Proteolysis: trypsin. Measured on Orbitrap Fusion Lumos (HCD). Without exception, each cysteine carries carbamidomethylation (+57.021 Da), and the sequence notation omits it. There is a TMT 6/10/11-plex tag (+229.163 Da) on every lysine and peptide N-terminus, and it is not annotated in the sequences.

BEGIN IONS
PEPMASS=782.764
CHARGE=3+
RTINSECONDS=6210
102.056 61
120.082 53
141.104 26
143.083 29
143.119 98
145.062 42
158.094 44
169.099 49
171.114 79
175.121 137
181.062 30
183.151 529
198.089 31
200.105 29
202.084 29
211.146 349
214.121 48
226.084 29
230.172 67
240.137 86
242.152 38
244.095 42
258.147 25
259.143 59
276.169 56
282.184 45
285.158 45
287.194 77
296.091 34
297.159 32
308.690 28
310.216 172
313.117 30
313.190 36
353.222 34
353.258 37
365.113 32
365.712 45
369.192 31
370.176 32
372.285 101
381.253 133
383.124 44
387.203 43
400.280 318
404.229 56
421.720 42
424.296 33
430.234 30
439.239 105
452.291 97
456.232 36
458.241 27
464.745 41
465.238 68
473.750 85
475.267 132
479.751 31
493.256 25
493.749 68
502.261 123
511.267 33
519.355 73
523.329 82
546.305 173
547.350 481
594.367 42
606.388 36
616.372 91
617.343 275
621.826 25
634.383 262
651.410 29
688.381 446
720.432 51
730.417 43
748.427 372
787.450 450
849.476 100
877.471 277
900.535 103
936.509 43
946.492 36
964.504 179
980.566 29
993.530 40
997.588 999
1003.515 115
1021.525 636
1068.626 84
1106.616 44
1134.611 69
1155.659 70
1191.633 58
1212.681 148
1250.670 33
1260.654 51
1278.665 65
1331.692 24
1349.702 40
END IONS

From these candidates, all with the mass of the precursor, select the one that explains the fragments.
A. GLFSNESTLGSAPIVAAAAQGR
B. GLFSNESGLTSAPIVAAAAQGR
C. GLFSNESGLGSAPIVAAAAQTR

Which one? C, GLFSNESGLGSAPIVAAAAQTR. Counting the matched b and y ions gives 8 for A, 11 for B and 25 for C.

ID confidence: very high, 99%
Peak identities:
997.59  y10
1021.53  b8
183.15  internal PI-CO
547.35  b3
787.45  y8
688.38  y7
748.43  b5
211.15  internal PI
400.28  b2
877.47  b6
617.34  y6
634.38  b4
964.50  b7
546.31  y5
310.22  internal PIV
1212.68  y13
175.12  y1
381.25  internal APIV
475.27  y4
1003.52  b8-H2O
900.54  y9
372.29  a2
849.48  a6
143.12  internal GL-CO
452.29  internal PIVAA
616.37  b4-H2O
240.14  internal SGL-H2O
1068.63  y11
523.33  internal PIVAAA
171.11  internal GL
287.19  b1
519.36  a3
1155.66  y12
1134.61  b9
230.17  cleaved tag
1278.67  b11
102.06  Imm-E
259.14  y2-NH3
1191.63  b10
404.23  y3
276.17  y2
120.08  Imm-F
720.43  a5
1260.65  b11-H2O
169.10  internal AP
214.12  internal AAA
282.18  internal API
285.16  internal AAAA
158.09  y1-NH3
1106.62  a9
387.20  y3-NH3
730.42  b5-H2O
936.51  a7
244.10  internal NE
145.06  internal SG
993.53  a8
1349.70  b12
242.15  internal VAA
313.19  internal VAAA
946.49  b7-H2O
606.39  a4
1250.67  a11
200.11  internal AQ
143.08  internal AA
202.08  internal SN
980.57  y10-NH3
226.08  internal NE-H2O
458.24  y4-NH3
141.10  internal AP-CO
258.15  internal SGL
1331.69  b12-H2O